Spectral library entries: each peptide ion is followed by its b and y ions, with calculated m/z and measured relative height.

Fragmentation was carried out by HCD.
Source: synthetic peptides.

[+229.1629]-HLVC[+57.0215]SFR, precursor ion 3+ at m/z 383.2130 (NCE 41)
175.119 29 y1
184.118 9 b1++
322.187 5 y2
367.229 100 b1
409.219 10 y3
480.313 16 b2
569.250 17 y4
579.382 1 b3
668.318 4 y5

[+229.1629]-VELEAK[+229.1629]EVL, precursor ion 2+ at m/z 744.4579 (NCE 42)
132.102 1 y1
231.170 14 y2
329.239 63 b1
458.281 100 b2
459.279 12 y6++
564.855 26 b6++
571.365 42 b3
629.376 40 b7++
678.911 8 b8++
700.408 67 b4
717.471 20 y4
771.445 33 b5
917.551 13 y6
1030.635 10 y7
1159.677 12 y8

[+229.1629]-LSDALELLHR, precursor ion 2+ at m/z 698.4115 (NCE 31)
175.119 98 y1
312.178 12 y2
343.254 46 b1
425.262 6 y3
430.286 9 b2
538.346 39 y4
545.313 100 b3
611.356 11 b9++
616.350 13 b4
667.389 7 y5
729.434 14 b5
780.473 8 y6
851.510 76 y7
858.477 43 b6
966.537 8 y8
971.561 22 b7
1053.569 38 y9
1084.645 34 b8
1221.704 19 b9

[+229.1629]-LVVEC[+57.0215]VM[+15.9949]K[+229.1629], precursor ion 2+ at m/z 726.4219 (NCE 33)
343.254 100 b1
376.276 26 y1
442.323 57 b2
523.311 6 y2
541.391 30 b3
555.298 2 y7++
622.380 3 y3
670.434 29 b4
782.410 11 y4
830.464 13 b5
911.453 13 y5
929.533 14 b6
1010.521 14 y6
1076.568 2 b7

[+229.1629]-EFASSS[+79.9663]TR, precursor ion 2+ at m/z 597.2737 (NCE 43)
175.119 100 y1
276.167 42 y2
359.213 76 b1
506.281 55 b2
577.318 71 b3
664.350 56 b4
751.382 4 b5

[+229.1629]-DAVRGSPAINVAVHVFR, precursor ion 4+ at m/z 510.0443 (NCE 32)
175.119 21 y1
279.661 22 y4++
322.187 6 y2
329.195 6 y5++
345.197 3 b1
364.716 6 b5++
408.232 6 b6++
414.248 2 y7++
421.256 15 y3
437.251 4 y12+++
471.269 1 y8++
492.277 58 b8++
539.641 3 b14+++
548.819 36 b9++
558.315 40 y4
564.993 3 y16+++
605.841 100 b10++
655.375 30 b11++
657.383 26 y5
690.893 33 b12++
728.425 21 b5
740.428 9 b13++
827.489 4 y7
941.532 2 y8

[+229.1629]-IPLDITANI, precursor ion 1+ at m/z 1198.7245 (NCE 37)
246.145 3 y2
343.254 100 b1
440.307 9 b2
553.391 7 b3
668.418 68 b4
781.502 8 b5
882.550 7 b6
953.587 2 b7

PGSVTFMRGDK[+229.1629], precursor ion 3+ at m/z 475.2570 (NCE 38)
155.081 19 b2
242.114 13 b3
352.716 2 y4++
376.276 19 y1
418.237 4 y5++
491.303 3 y2
491.771 8 y6++
542.295 27 y7++
548.324 18 y3
591.829 12 y8++
635.345 29 y9++
663.856 100 y10++

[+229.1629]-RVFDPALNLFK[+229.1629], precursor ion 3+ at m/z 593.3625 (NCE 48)
193.639 14 b1++
243.174 4 b2++
316.708 8 b3++
374.221 100 b4++
376.276 32 y1
386.271 8 b1
422.748 17 b5++
458.266 12 b6++
485.340 2 b2
514.808 2 b7++
523.344 29 y2
571.830 3 b8++
632.408 6 b3
636.428 7 y3
747.435 28 b4
750.471 5 y4
844.488 1 b5
863.555 1 y5
915.525 4 b6

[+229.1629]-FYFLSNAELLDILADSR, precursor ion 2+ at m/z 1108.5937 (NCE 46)
175.119 29 y1
262.151 100 y2
377.239 79 b1
448.215 3 y4
540.302 53 b2
561.299 4 y5
674.383 21 y6
687.370 40 b3
789.410 2 y7
800.454 19 b4
887.486 10 b5
902.494 1 y8
1001.529 10 b6
1015.578 2 y9
1072.567 4 b7
1201.609 6 b8